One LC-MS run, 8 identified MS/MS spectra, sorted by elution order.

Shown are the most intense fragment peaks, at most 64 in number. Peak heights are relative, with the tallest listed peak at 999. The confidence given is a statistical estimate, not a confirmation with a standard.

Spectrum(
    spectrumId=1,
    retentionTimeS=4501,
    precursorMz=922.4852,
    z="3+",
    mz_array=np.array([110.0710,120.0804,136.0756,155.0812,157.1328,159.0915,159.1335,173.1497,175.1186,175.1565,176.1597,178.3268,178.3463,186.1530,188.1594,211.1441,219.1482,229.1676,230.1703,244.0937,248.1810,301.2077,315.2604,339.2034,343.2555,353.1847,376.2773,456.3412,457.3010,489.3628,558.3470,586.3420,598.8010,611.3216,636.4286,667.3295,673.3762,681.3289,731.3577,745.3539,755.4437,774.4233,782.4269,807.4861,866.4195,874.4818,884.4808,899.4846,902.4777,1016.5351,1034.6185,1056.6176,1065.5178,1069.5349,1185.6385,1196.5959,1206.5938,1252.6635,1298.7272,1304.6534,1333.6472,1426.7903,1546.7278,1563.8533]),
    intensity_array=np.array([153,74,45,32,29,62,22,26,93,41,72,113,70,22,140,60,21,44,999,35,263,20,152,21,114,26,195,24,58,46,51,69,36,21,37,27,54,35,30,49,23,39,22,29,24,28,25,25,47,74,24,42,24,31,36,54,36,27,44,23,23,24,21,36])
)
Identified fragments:
| m/z | ion |
|---|---|
| 376.2773 | y1 +K(tmt) |
| 489.3628 | y2 +I |
| 636.4286 | y3 +F |
| 807.4861 | y5 +GN |
| 1034.6185 | y7 +NI |
| 1185.6385 | y8 +E(na) |
| 1298.7272 | y9 +L |
| 1426.7903 | y10 +Q |
| 1563.8533 | y11 +H |
| 782.4269 | y11^2+ |
| 343.2555 | b1 +(tmt)-I |
| 457.3010 | b2 +N |
| 586.3420 | b3 +E |
| 673.3762 | b4 +S |
| 774.4233 | b5 +T |
| 902.4777 | b6 +Q |
| 1016.5351 | b7 +N |
| 866.4195 | b12^2+ |
| 1065.5178 | b16^2+ |
| 884.4808 | b6-H2O |
| 315.2604 | a1 |
| 558.3470 | a3 |
| 874.4818 | a6 |
| 110.0710 | H immonium |
| 120.0804 | F immonium |
| 159.0915 | W immonium |
| 230.1703 | tag ion |
Possible sequences:
1. (tmt)-INESTQNWHQLENIGNFIK(tmt) with a sodium ion in place of a proton (+21.982 Da); the site is not settled [90%]
Protein's organism: Homo sapiens

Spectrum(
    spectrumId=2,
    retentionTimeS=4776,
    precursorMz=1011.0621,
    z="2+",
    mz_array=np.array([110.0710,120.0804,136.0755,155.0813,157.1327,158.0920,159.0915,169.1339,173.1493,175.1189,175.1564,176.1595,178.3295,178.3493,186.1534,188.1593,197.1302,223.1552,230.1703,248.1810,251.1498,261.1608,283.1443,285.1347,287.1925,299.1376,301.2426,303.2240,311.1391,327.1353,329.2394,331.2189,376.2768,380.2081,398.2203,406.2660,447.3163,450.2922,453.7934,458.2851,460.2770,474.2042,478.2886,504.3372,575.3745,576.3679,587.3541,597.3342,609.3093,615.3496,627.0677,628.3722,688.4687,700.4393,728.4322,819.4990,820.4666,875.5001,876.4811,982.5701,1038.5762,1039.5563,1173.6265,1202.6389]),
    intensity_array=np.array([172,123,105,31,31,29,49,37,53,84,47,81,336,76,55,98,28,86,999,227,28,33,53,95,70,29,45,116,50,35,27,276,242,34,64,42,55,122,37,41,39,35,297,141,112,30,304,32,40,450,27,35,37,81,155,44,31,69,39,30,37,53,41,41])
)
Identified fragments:
| m/z | ion |
|---|---|
| 376.2768 | y1 +K(tmt) |
| 447.3163 | y2 +A |
| 504.3372 | y3 +G |
| 575.3745 | y4 +A |
| 688.4687 | y5 +I |
| 819.4990 | y6 +M |
| 982.5701 | y7 +Y |
| 331.2189 | b1 +(tmt)-T |
| 478.2886 | b2 +F |
| 615.3496 | b3 +H |
| 728.4322 | b4 +I |
| 875.5001 | b5 +F |
| 1038.5762 | b6 +Y |
| 460.2770 | b2-H2O |
| 597.3342 | b3-H2O |
| 303.2240 | a1 |
| 450.2922 | a2 |
| 587.3541 | a3 |
| 700.4393 | a4 |
| 223.1552 | internal-HI-CO |
| 251.1498 | internal-HI |
| 261.1608 | internal-IF |
| 283.1443 | internal-FY-CO |
| 285.1347 | internal-FH |
| 311.1391 | internal-FY |
| 327.1353 | internal-YY |
| 398.2203 | internal-FHI |
| 474.2042 | internal-FYY |
| 110.0710 | H immonium |
| 120.0804 | F immonium |
| 136.0755 | Y immonium |
| 230.1703 | tag ion |
Possible sequences:
1. (tmt)-TFHIFYYMIAGAK(tmt) selected as M+1 [99%]
Modified residues: a TMT 6/10/11-plex tag on the N-terminus and a TMT 6/10/11-plex tag on K13 | Chemical formula: C93[13C]8H148N18[15N]2O21S | Protein's organism: Homo sapiens | Order not fixed by the main ion series: none

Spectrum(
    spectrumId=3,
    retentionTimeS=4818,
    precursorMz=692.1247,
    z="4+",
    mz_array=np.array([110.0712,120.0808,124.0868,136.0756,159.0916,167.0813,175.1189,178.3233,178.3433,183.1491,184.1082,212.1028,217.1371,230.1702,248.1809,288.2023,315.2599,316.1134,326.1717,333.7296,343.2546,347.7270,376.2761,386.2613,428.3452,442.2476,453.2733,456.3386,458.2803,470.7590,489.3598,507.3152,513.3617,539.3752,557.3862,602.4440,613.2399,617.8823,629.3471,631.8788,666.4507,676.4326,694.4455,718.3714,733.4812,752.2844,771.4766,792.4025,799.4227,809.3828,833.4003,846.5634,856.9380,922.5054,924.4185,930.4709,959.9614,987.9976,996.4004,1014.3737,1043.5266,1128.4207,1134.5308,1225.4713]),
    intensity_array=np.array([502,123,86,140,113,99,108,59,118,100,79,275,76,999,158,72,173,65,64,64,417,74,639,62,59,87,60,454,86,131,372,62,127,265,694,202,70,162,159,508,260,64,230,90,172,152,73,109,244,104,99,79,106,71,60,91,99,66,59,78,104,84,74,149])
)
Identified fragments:
| m/z | ion |
|---|---|
| 376.2761 | y1 +K(tmt) |
| 489.3598 | y2 +I |
| 602.4440 | y3 +L |
| 733.4812 | y4 +M |
| 846.5634 | y5 +I |
| 987.9976 | y15^2+ |
| 343.2546 | b1 +(tmt)-I |
| 456.3386 | b2 +I |
| 557.3862 | b3 +T |
| 694.4455 | b4 +H |
| 347.7270 | b4^2+ |
| 453.2733 | b6^2+ +PN |
| 539.3752 | b3-H2O |
| 676.4326 | b4-H2O |
| 315.2599 | a1 |
| 428.3452 | a2 |
| 666.4507 | a4 |
| 184.1082 | internal-PN-CO |
| 212.1028 | internal-PN |
| 110.0712 | H immonium |
| 120.0808 | F immonium |
| 230.1702 | tag ion |
Possible sequences:
1. (tmt)-IITHPNFNGNTLDNDIMLIK(tmt) with an aluminium ion in place of three protons (+23.958 Da); the site is not settled [90%]
Protein's organism: Sus scrofa

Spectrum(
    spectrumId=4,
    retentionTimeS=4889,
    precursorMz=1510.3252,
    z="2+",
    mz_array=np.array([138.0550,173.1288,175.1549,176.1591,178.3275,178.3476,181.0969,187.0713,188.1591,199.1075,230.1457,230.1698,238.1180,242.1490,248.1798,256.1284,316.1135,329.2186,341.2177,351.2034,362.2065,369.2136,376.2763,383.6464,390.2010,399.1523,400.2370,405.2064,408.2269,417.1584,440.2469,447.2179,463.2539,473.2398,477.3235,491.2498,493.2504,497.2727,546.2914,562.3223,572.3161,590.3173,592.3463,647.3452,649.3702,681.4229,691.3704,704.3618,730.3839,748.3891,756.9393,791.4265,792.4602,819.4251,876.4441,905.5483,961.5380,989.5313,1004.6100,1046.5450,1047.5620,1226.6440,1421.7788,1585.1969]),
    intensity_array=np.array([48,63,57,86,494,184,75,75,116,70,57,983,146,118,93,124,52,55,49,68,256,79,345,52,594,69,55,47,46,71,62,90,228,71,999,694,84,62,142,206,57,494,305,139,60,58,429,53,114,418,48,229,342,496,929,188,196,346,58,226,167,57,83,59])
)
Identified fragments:
| m/z | ion |
|---|---|
| 376.2763 | y1 +K(tmt) |
| 477.3235 | y2 +T |
| 592.3463 | y3 +D |
| 792.4602 | y5 +TV |
| 905.5483 | y6 +I |
| 1004.6100 | y7 +V |
| 390.2010 | b1 +(tmt)-C(cam) |
| 491.2498 | b2 +T |
| 590.3173 | b3 +V |
| 691.3704 | b4 +T |
| 748.3891 | b5 +G |
| 819.4251 | b6 +A |
| 876.4441 | b7 +G |
| 989.5313 | b8 +I |
| 1046.5450 | b9 +G |
| 473.2398 | b2-H2O |
| 730.3839 | b5-H2O |
| 1226.6440 | b11-H2O |
| 362.2065 | a1 |
| 463.2539 | a2 |
| 562.3223 | a3 |
| 791.4265 | a6 |
| 961.5380 | a8 |
| 181.0969 | internal-PT-H2O |
| 187.0713 | internal-GE |
| 199.1075 | internal-PT |
| 238.1180 | internal-GPT-H2O |
| 242.1490 | internal-IQ |
| 256.1284 | internal-GPT |
| 316.1135 | internal-GEE |
| 369.2136 | internal-IGPT |
| 417.1584 | internal-GEET |
| 440.2469 | internal-PTIQ |
| 230.1698 | tag ion |
Possible sequences:
1. (tmt)-C(cam)TVTGAGIGPTIQIGEETVITVDTK(tmt) selected as M+1 [95%]
Modified residues: a TMT 6/10/11-plex tag on the N-terminus, carbamidomethylation on C1 and a TMT 6/10/11-plex tag on K25 | Chemical formula: C125[13C]8H226N30[15N]2O44S | Protein's organism: Homo sapiens | Order not fixed by the main ion series: P10-T18, T21-V22

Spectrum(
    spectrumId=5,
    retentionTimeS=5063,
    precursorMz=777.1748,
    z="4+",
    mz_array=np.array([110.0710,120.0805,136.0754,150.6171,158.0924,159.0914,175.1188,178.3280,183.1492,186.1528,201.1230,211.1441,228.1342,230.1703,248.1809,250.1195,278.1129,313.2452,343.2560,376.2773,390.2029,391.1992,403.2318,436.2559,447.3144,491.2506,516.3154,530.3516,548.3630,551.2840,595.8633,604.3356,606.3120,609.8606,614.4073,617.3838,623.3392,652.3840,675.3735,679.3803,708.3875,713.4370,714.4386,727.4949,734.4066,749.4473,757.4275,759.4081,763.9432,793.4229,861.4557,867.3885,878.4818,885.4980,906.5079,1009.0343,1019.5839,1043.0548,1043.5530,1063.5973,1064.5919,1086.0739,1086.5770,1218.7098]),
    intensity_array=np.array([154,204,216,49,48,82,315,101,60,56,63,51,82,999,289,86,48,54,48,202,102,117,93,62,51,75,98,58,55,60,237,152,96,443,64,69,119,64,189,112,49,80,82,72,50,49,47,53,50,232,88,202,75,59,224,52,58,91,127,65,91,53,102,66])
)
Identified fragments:
| m/z | ion |
|---|---|
| 175.1188 | y1 +R |
| 403.2318 | y3 +VE |
| 516.3154 | y4 +I |
| 679.3803 | y5 +Y |
| 793.4229 | y6 +N |
| 906.5079 | y7 +I |
| 1019.5839 | y8 +I |
| 390.2029 | b1 +(tmt)-C(cam) |
| 491.2506 | b2 +T |
| 604.3356 | b3 +L |
| 675.3735 | b4 +A |
| 861.4557 | b5 +W |
| 1218.7098 | b6 +K(tmt) |
| 609.8606 | b6^2+ |
| 1043.0548 | b15^2+ |
| 158.0924 | y1-NH3 |
| 391.1992 | internal-INY |
| 436.2559 | internal-PPLQ |
| 551.2840 | internal-PPLQD |
| 136.0754 | Y immonium |
| 159.0914 | W immonium |
| 230.1703 | tag ion |
| 1043.5530 | b15^2+ isotope |
Possible sequences:
1. (tmt)-C(cam)TLAWK(tmt)PPLQDGGSDIINYIVER selected as M+2 [98%]
Modified residues: a TMT 6/10/11-plex tag on the N-terminus, carbamidomethylation on C1 and a TMT 6/10/11-plex tag on K6 | Chemical formula: C134[13C]8H225N33[15N]2O40S | Protein's organism: Homo sapiens | Order not fixed by the main ion series: P7-D15, V21-E22

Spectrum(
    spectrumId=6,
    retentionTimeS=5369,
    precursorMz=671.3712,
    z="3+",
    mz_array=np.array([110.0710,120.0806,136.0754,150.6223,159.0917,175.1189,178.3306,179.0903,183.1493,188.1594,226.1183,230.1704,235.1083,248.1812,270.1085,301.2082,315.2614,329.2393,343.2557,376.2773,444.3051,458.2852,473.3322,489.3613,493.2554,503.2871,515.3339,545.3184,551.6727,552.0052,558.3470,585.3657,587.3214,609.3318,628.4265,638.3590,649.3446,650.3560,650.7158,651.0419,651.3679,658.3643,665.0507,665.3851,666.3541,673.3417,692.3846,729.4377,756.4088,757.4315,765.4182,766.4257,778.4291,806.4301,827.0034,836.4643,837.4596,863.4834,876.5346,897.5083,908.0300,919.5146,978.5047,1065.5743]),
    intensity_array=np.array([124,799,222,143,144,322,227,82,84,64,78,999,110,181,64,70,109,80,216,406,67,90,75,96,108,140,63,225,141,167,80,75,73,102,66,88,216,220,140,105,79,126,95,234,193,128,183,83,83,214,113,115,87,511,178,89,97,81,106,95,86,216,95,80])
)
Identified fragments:
| m/z | ion |
|---|---|
| 175.1189 | y1 +R |
| 493.2554 | y5 |
| 649.3446 | y7 +GV |
| 863.4834 | y9 +TL |
| 978.5047 | y10 +D |
| 343.2557 | b1 +(tmt)-L |
| 545.3184 | b3 +SD |
| 692.3846 | b4 +F |
| 806.4301 | b5 +N |
| 919.5146 | b6 +I |
| 315.2614 | a1 |
| 778.4291 | a5 |
| 120.0806 | F immonium |
| 230.1704 | tag ion |
Possible sequences:
1. (tmt)-LSDFNIIDTLGVGGFGR selected as M+2 [99%]
Modified residues: a TMT 6/10/11-plex tag on the N-terminus | Chemical formula: C88[13C]4H145N22[15N]O27 | Protein's organism: Homo sapiens | Order not fixed by the main ion series: S2-D3, T9-L10, G11-V12, G13-G16

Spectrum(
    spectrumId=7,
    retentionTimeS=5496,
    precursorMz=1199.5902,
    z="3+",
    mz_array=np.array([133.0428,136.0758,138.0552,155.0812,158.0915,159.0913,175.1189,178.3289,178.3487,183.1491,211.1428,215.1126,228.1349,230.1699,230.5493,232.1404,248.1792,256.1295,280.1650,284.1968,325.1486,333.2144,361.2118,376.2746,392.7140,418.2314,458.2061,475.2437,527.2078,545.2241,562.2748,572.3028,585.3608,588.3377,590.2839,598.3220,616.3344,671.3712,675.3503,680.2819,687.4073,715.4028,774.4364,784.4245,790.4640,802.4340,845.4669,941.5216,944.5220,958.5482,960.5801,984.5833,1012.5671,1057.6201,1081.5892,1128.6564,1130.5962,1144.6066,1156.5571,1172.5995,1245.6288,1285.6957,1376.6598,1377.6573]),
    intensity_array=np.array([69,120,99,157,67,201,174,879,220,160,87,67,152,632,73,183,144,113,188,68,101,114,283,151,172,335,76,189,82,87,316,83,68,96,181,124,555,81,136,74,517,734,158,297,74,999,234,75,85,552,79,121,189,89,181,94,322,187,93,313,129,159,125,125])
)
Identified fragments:
| m/z | ion |
|---|---|
| 175.1189 | y1 +R |
| 232.1404 | y2 +G |
| 475.2437 | y4 +GW |
| 562.2748 | y5 +S |
| 675.3503 | y6 +I |
| 845.4669 | y8 +GL |
| 958.5482 | y9 +L |
| 1130.5962 | y11 +GD |
| 1245.6288 | y12 +D |
| 1376.6598 | y13 +M |
| 361.2118 | b1 +(tmt)-M |
| 418.2314 | b2 +G |
| 616.3344 | b4 +PT |
| 715.4028 | b5 +V |
| 802.4340 | b6 +S |
| 1012.5671 | b8 +PI |
| 1172.5995 | b9 +C(cam) |
| 1285.6957 | b10 +L |
| 158.0915 | y1-NH3 |
| 215.1126 | y2-NH3 |
| 941.5216 | y9-NH3 |
| 598.3220 | b4-H2O |
| 784.4245 | b6-H2O |
| 333.2144 | a1 |
| 588.3377 | a4 |
| 687.4073 | a5 |
| 774.4364 | a6 |
| 1144.6066 | a9 |
| 155.0812 | internal-GP |
| 183.1491 | internal-PI-CO |
| 211.1428 | internal-PI |
| 228.1349 | internal-NL |
| 256.1295 | internal-GPT |
| 284.1968 | internal-LGL |
| 458.2061 | internal-SPIC(cam) |
| 545.2241 | internal-PGTSSD |
| 133.0428 | C(cam) immonium |
| 136.0758 | Y immonium |
| 159.0913 | W immonium |
| 230.1699 | tag ion |
| 1377.6573 | y13 isotope |
Possible sequences:
1. (tmt)-MGPTVSPIC(cam)LPGTSSDYNLMDGDLGLISGWGR selected as M+1 [98%]
Modified residues: a TMT 6/10/11-plex tag on the N-terminus and carbamidomethylation on C9 | Chemical formula: C153[13C]4H248N39[15N]O50S3 | Protein's organism: Homo sapiens | Order not fixed by the main ion series: P3-T4, P7-I8, P11-L19, G22-D23, G25-L26, G29-W30

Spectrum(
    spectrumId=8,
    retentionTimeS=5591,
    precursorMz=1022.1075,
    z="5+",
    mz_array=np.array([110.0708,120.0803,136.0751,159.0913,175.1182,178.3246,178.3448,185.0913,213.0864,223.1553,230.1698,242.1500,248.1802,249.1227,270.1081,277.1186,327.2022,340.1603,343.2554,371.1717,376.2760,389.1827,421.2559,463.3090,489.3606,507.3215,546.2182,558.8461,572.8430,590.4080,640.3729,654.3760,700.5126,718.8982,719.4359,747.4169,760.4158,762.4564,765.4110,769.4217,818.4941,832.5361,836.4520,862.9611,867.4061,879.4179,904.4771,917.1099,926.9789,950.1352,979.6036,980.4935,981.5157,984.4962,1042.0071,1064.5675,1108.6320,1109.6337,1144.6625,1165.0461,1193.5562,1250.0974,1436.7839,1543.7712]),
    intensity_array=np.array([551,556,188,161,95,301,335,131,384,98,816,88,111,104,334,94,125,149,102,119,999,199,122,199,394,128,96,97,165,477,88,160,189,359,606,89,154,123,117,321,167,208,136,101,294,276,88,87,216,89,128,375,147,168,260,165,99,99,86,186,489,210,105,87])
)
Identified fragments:
| m/z | ion |
|---|---|
| 376.2760 | y1 +K(tmt) |
| 489.3606 | y2 +L |
| 590.4080 | y3 +T |
| 832.5361 | y5 +LE |
| 979.6036 | y6 +F |
| 343.2554 | b1 +(tmt)-L |
| 700.5126 | b2 +K(tmt) |
| 507.3215 | b5^2+ +PES |
| 572.8430 | b6^2+ +M |
| 654.3760 | b7^2+ +Y |
| 1436.7839 | b8 +E |
| 718.8982 | b8^2+ |
| 769.4217 | b9^2+ +T |
| 926.9789 | b11^2+ +WE |
| 984.4962 | b12^2+ +D |
| 1042.0071 | b13^2+ +D |
| 1165.0461 | b15^2+ +MD |
| 1193.5562 | b16^2+ +G |
| 1250.0974 | b17^2+ +I |
| 879.4179 | b18^3+ +H |
| 917.1099 | b19^3+ +I |
| 950.1352 | b20^3+ +V |
| 760.4158 | b9-H2O^2+ |
| 185.0913 | internal-DP-CO |
| 213.0864 | internal-DP |
| 249.1227 | internal-FE-CO |
| 270.1081 | internal-PDG |
| 277.1186 | internal-FE |
| 421.2559 | internal-GIHI |
| 546.2182 | internal-ETWE |
| 110.0708 | H immonium |
| 120.0803 | F immonium |
| 136.0751 | Y immonium |
| 159.0913 | W immonium |
| 230.1698 | tag ion |
Possible sequences:
1. (tmt)-LK(tmt)PESMYETWEDDMDGIHIVAFAEEADPDGFEFLETLK(tmt) selected as M+1 [99%]
Modified residues: a TMT 6/10/11-plex tag on the N-terminus, a TMT 6/10/11-plex tag on K2 and a TMT 6/10/11-plex tag on K38 | Chemical formula: C223[13C]12H349N46[15N]3O73S2 | Protein's organism: Homo sapiens | Order not fixed by the main ion series: P3-S5, W10-E11, M14-D15, A21-E32, L34-E35

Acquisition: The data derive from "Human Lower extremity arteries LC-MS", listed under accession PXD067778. Derived from Homo sapiens. The study screens proteins in lower extremity arteries from patients with type 2 diabetes and from non-diabetic controls to find therapeutic targets for diabetic vascular complications. Three diabetic and three control artery samples, obtained at amputation, were labelled with a 6-plex TMT and measured together in repeated injections. Enzymatic digestion was performed using trypsin. For these measurements the instrument was TripleTOF 5600 and fragmentation was done by HCD.